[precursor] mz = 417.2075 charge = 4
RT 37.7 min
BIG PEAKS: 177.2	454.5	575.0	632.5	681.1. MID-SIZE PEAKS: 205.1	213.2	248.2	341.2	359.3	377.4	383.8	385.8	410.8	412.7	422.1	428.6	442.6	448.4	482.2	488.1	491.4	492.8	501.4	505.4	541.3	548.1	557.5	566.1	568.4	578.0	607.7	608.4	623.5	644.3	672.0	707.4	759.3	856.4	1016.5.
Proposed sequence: GFTPDGRDLSDKETK
Probability: 0.99
Modifications: none
Chemical formula: C70H112N20O27
Monoisotopic mass: 1664.8006 Da
Share of listed intensity explained: 70%
Bond coverage: 9 of 14
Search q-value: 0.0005
Stretches of unproven order: G1-F2, G6-D8, S10-D11, T14-K15
Peak assignments:
a2	177.2
b2	205.1
y2	248.2
y3-H2O	359.3
y3	377.4
y10+++	383.8
y7++	410.8
p-H2O++++	412.7
y11+++	422.1
y12+++	454.5
y13+++	488.1
y4	505.4
y10-H2O++	566.1
y10++	575.0
y11-H2O++	623.5
y11++	632.5
y12-H2O++	672.0
y12++	681.1
y6	707.4

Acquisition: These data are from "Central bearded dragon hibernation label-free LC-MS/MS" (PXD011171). Derived from Pogona vitticeps. Tissue homogenized in RIPA buffer with protease inhibitors, trypsin digestion, nanoLC C18 60 min gradient, Orbitrap Fusion Lumos positive DDA, HCD with ion-trap MS2, label-free quantification, Mascot search. Peptides were generated by digestion with trypsin. Acquisition was done on Orbitrap Fusion Lumos. Fragment masses are of low resolution, good to about 0.5 m/z.